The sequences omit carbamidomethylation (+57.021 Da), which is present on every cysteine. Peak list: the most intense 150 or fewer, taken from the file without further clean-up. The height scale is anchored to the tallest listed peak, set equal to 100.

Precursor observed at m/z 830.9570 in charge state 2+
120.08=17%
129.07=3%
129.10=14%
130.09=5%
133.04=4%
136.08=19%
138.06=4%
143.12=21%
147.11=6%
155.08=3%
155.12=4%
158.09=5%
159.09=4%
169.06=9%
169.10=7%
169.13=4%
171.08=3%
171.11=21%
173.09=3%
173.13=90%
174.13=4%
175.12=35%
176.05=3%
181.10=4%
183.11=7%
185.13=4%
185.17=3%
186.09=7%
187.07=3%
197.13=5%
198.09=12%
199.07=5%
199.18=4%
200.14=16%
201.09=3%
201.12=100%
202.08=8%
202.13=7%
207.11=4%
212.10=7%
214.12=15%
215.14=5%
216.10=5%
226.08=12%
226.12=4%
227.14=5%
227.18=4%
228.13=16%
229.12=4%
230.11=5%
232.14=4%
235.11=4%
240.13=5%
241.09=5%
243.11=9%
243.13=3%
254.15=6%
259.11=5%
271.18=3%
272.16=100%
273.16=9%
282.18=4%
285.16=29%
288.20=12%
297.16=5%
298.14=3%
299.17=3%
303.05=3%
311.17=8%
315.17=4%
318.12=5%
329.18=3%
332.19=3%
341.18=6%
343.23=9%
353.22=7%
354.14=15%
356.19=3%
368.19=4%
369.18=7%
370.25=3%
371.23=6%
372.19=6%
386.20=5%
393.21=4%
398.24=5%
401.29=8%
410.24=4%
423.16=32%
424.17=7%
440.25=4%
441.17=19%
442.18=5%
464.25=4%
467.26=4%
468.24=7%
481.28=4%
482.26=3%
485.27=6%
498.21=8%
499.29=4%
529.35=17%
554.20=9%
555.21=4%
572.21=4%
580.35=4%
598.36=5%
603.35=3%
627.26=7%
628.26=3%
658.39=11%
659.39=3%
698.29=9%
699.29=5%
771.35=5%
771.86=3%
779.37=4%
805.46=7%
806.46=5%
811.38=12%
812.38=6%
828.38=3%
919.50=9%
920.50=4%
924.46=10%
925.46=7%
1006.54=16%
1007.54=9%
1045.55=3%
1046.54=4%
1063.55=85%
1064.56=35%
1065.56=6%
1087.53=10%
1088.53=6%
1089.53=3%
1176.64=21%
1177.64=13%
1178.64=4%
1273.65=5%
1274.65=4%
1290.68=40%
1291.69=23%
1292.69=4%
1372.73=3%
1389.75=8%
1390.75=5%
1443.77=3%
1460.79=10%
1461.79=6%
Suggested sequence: TVAVNLGSNFEQLLR
Match probability: 0.99
Chemical formula: C73H121N21O23; Error: +3.0 ppm; Explained intensity: 65%; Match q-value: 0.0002; Residues whose order the peaks leave open: T1-V2
Ion assignments: y(1) = 175.12 | y(2) = 288.20 | y(3) = 401.29 | y(4) = 529.35 | y(5) = 658.39 | y(6) = 805.46 | y(7) = 919.50 | y(8) = 1006.54 | y(9) = 1063.55 | y(10) = 1176.64 | y(11) = 1290.68 | y(12) = 1389.75 | y(13) = 1460.79 | b(2) = 201.12 | b(3) = 272.16 | b(4) = 371.23 | b(5) = 485.27 | b(6) = 598.36 | y(1)-NH3 = 158.09 | y(2)-NH3 = 271.18 | y(9)-H2O = 1045.55 | y(9)-NH3 = 1046.54 | y(11)-NH3 = 1273.65 | y(12)-NH3 = 1372.73 | y(13)-NH3 = 1443.77 | b(2)-H2O = 183.11 | b(3)-H2O = 254.15 | b(4)-H2O = 353.22 | b(5)-H2O = 467.26 | b(5)-NH3 = 468.24 | b(6)-H2O = 580.35 | a(2) = 173.13 | a(4) = 343.23 | internal VA-CO = 143.12 | internal VA = 171.11 | internal LL-CO = 199.18 | internal NL-CO = 200.14 | internal SN = 202.08 | internal VN = 214.12 | internal LL = 227.18 | internal NL = 228.13 | internal GSN-H2O = 241.09 | internal GSN = 259.11 | internal AVN = 285.16 | internal NLGS = 372.19 | internal AVNL = 398.24 | immonium F = 120.08 | a(2) isotope = 174.13 | b(2) isotope = 202.13 | b(3) isotope = 273.16 | y(5) isotope = 659.39 | y(6) isotope = 806.46 | y(7) isotope = 920.50 | y(8) isotope = 1007.54 | y(9) isotope = 1064.56 | y(9) 2nd isotope = 1065.56 | y(10) isotope = 1177.64 | y(10) 2nd isotope = 1178.64 | y(11)-NH3 isotope = 1274.65 | y(11) isotope = 1291.69 | y(11) 2nd isotope = 1292.69 | y(12) isotope = 1390.75 | y(13) isotope = 1461.79

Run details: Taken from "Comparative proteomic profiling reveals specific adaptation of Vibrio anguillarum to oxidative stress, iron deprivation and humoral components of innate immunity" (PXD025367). The material is from Vibrio anguillarum. The peptides come from proteins digested with trypsin. Which instrument and fragmentation? Q Exactive and HCD.